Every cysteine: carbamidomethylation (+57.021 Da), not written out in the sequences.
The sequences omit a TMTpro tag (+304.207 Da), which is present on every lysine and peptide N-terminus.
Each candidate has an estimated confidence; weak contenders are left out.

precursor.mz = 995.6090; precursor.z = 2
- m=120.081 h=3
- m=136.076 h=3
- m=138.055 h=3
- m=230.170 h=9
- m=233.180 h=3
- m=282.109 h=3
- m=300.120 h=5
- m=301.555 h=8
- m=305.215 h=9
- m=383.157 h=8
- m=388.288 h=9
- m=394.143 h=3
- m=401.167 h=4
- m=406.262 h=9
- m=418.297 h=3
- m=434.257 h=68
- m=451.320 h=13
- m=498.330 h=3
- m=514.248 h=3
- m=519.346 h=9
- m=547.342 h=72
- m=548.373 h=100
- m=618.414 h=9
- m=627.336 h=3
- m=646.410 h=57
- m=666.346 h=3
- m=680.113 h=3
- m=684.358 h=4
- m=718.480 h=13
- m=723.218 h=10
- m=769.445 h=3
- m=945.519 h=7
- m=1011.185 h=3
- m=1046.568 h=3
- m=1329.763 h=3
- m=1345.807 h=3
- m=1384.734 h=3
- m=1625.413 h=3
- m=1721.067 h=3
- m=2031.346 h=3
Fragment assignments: 451.320 -> y1 +K, 548.373 -> y2 +P, 718.480 -> y4 +GL, 434.257 -> b1 +E, 547.342 -> b2 +L, 646.410 -> b3 +V, 945.519 -> b6 +PSD, 1046.568 -> b7 +T, 1329.763 -> b10 +LLG, 406.262 -> a1, 519.346 -> a2, 618.414 -> a3, 282.109 -> internal-PSD-H2O, 300.120 -> internal-PSD, 401.167 -> internal-PSDT, 514.248 -> internal-PSDTL, 627.336 -> internal-PSDTLL, 305.215 -> cleaved tag
Top hit: ELVPSDTLLGLPK 99%
Modifications: only the fixed ones
Elemental formula: C79[13C]14H158N16[15N]4O26
Calculated mass: 1989.2007 Da
Mass error: +1.4 ppm
Share of listed intensity explained: 81%
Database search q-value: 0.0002
Protein: Rho guanine nucleotide exchange factor 1 (Arhgef1, Q9Z1I6)
Protein positions: 398-410
Organism: Rattus norvegicus
Measured neutral mass: 1989.203 Da

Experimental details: The material is from Rattus norvegicus. Sample details: material: whole brain. The peptides come from proteins digested with trypsin. The measurements used Orbitrap Fusion as the mass spectrometer and HCD for fragmentation.